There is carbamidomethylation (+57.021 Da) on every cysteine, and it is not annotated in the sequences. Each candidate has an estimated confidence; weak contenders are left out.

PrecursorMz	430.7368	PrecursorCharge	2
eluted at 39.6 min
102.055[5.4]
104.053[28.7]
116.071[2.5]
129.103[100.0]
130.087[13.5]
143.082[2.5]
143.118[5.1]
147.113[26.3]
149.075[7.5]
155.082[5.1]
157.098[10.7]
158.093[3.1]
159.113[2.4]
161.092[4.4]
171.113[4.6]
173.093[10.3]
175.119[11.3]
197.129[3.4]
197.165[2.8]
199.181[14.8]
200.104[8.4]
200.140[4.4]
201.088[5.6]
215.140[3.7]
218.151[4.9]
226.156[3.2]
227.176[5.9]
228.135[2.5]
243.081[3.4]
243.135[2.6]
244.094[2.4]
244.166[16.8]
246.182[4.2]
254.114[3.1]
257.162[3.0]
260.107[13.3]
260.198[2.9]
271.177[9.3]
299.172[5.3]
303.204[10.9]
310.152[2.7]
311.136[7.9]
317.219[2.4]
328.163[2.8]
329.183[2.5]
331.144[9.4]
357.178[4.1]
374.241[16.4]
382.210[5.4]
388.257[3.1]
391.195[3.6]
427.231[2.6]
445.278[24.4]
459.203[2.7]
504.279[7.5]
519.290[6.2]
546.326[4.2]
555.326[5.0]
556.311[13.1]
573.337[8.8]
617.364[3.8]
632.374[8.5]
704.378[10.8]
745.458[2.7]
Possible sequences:
- GVMQAAGVK [high]
Chemical formula: C36H65N11O11S | Monoisotopic mass: 859.4586 Da | Error: +0.6 ppm | Explained intensity: 58% | Cleavages seen: 7 of 8 | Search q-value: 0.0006 | Source protein: RNA-binding protein KhpA (khpA, D5RFY4) | Residues: 64-72 | Organism: Fusobacterium nucleatum | Observed mass: 859.459 Da | Order not fixed by the main ion series: G1-V2
Labelled peaks:
104.053 → immonium M
129.103 → a2
130.087 → y1-17
143.082 → internal AA
147.113 → y1
157.098 → b2
200.104 → internal QA
228.135 → internal AGV
246.182 → y2
260.107 → internal MQ
299.172 → internal AAGV
303.204 → y3
328.163 → internal QAAG
331.144 → internal MQA
374.241 → y4
445.278 → y5
556.311 → y6-17
573.337 → y6
704.378 → y7

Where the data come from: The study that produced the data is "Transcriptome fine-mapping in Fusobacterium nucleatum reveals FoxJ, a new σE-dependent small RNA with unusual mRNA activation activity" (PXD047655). Sample from Fusobacterium nucleatum subsp. nucleatum ATCC 23726. Conditions of this sample: strain: ATCC 23726; material: cells; genome: NZ_CP028109.1. Digestion: trypsin. Mass spectrometer: Orbitrap Fusion. Fragmentation method: HCD.